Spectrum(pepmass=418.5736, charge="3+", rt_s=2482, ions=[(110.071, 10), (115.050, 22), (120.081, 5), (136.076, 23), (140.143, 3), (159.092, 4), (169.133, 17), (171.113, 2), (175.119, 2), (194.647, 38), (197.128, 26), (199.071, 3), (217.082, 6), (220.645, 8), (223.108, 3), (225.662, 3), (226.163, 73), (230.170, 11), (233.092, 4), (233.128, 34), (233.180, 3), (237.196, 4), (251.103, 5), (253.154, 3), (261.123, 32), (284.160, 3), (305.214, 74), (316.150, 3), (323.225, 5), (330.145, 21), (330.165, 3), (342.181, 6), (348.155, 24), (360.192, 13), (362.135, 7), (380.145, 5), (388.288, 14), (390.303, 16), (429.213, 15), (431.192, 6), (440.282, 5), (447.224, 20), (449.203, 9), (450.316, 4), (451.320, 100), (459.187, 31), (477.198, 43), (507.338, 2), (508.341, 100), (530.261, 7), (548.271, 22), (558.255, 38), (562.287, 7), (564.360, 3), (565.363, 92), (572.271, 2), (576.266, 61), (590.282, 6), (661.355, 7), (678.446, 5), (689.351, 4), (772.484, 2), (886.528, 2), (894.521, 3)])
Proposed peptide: VPYSELGGK[TMTpro] (confidence 0.98)
Elemental formula: C51[13C]7H93N11[15N]2O17
Intensity explained: 81%
Cleavages seen: 7 of 8
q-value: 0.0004
Measured neutral mass: 1252.699 Da
Order not shown by the fragments: V1-P2
Ion assignments: 508.341 is y2, 451.320 is y1, 565.363 is y3, 305.214 is whole tag, 226.163 is y1(2+), 576.266 is b5, 477.198 is internal-PYSE, 558.255 is b5-H2O, 233.128 is internal-PY-CO, 261.123 is internal-PY, 197.128 is b2, 348.155 is internal-PYS, 136.076 is immonium Y, 115.050 is internal-GG, 548.271 is a5, 330.145 is internal-PYS-H2O, 447.224 is b4, 169.133 is a2, 429.213 is b4-H2O, 360.192 is b3, 661.355 is a6, 362.135 is internal-YSE-H2O, 342.181 is b3-H2O, 217.082 is internal-SE, 590.282 is internal-PYSEL, 251.103 is internal-YS, 678.446 is y4, 380.145 is internal-YSE, 233.092 is internal-YS-H2O, 689.351 is b6, 330.165 is internal-SEL, 199.071 is internal-SE-H2O, 894.521 is y6, 223.108 is internal-YS-CO, 171.113 is internal-LG

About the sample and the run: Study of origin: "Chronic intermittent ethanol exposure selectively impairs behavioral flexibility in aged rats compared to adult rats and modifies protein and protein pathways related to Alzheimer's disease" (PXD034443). Sample: Rattus norvegicus. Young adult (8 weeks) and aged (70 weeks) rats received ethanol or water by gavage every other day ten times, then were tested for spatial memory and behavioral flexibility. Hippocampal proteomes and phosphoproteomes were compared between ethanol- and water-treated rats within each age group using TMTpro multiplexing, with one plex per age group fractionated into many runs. Sample details: material: hippocampus; time: young adult (8 weeks old at start); tmt mix: ethanol gavage and water gavage rats; fraction: 18. Enzyme: trypsin. Measurements were performed with Q Exactive HF as the instrument.